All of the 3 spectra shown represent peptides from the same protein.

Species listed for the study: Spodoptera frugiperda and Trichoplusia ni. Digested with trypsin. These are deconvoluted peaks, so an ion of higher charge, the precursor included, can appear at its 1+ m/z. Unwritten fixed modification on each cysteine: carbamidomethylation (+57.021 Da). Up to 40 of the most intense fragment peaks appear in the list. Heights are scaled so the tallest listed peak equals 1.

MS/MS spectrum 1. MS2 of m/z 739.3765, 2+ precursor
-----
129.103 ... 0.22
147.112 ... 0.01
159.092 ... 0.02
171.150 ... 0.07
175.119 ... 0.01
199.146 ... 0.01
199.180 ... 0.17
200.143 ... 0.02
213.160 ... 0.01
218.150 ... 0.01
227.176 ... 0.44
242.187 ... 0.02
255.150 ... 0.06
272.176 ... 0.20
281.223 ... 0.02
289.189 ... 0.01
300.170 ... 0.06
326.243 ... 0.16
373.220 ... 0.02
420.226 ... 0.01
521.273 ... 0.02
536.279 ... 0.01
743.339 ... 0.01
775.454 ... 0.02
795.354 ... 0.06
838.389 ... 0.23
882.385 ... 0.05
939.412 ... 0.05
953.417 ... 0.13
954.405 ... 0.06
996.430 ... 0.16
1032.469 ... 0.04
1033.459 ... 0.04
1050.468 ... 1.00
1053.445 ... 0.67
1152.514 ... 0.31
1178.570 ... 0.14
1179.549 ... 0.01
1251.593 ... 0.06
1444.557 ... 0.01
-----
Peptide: LLVVGGGSGGCTMAAK
Confidence: almost certain, 99%
Peak assignments: {"y(1)-H2O": 129.103, "y(1)": 147.112, "internal-VV-CO": 171.150, "internal-VV": 199.146, "a(2)": 199.180, "internal-LV": 213.160, "y(2)": 218.150, "b(2)": 227.176, "y(3)": 289.189, "b(3)": 326.243, "y(4)": 420.226, "y(5)": 521.273, "y(8)": 795.354, "y(9)": 882.385, "y(10)": 939.412, "y(11)": 996.430, "y(12)": 1053.445, "y(13)": 1152.514, "y(14)": 1251.593}

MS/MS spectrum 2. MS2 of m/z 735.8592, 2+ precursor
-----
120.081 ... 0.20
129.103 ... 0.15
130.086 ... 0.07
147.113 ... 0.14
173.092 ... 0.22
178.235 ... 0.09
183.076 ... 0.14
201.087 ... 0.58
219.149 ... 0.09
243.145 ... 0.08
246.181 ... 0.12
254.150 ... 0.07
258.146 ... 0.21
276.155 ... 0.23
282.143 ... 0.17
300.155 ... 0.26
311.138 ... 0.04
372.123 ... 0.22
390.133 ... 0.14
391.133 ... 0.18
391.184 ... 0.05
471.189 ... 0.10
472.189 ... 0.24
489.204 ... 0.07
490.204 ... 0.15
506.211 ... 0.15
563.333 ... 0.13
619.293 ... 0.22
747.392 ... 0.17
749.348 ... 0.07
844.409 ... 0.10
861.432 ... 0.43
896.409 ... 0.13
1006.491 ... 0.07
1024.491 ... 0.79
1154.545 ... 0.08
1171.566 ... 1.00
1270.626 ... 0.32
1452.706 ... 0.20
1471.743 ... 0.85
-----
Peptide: EAVFYNKLDDEK
Confidence: almost certain, 99%
Peak assignments: {"F immonium": 120.081, "y(1)-H2O": 129.103, "y(1)-NH3": 130.086, "y(1)": 147.113, "a(2)": 173.092, "b(2)-H2O": 183.076, "b(2)": 201.087, "internal-NK": 243.145, "y(2)-H2O": 258.146, "y(2)": 276.155, "b(3)-H2O": 282.143, "b(3)": 300.155, "internal-FY": 311.138, "y(3)": 391.184, "y(4)": 506.211, "y(5)": 619.293, "y(6)": 747.392, "y(7)-NH3": 844.409, "y(7)": 861.432, "y(8)-H2O": 1006.491, "y(8)": 1024.491, "y(9)-NH3": 1154.545, "y(9)": 1171.566, "y(10)": 1270.626}

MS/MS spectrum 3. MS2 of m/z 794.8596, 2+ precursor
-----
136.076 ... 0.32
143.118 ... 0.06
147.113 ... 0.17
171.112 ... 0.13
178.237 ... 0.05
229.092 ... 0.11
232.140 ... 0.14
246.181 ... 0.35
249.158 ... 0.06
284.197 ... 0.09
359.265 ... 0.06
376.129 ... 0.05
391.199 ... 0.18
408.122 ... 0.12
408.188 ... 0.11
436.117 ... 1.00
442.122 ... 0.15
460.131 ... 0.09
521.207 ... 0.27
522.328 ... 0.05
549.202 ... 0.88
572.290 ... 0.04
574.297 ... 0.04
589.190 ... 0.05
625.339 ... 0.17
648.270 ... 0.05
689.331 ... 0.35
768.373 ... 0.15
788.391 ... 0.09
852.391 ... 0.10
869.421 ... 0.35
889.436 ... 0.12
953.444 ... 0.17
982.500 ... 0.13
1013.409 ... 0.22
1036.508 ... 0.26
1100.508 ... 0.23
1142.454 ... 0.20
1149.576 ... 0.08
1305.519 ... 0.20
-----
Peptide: GGNM[Oxidation]LFTYPNSPM[Oxidation]K
Confidence: almost certain, 99%
Peak assignments: {"Y immonium": 136.076, "y(1)": 147.113, "b(3)": 229.092, "b(4)": 376.129, "y(3)": 391.199, "y(6)": 689.331, "y(7)-CH4SO": 788.391, "y(7)": 852.391, "y(8)-CH4SO": 889.436, "y(8)": 953.444, "y(9)-CH4SO": 1036.508, "y(9)": 1100.508}

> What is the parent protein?
Sulfide:quinone oxidoreductase, mitochondrial (LOC113494746, A0A7E5VLC4, Trichoplusia ni).

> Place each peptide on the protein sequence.
LLVVGGGSGGCTMAAK (33-48), GGNMLFTYPNSPMK (176-189), EAVFYNKLDDEK (262-273).

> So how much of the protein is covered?
Coverage 5% (42/810 residues).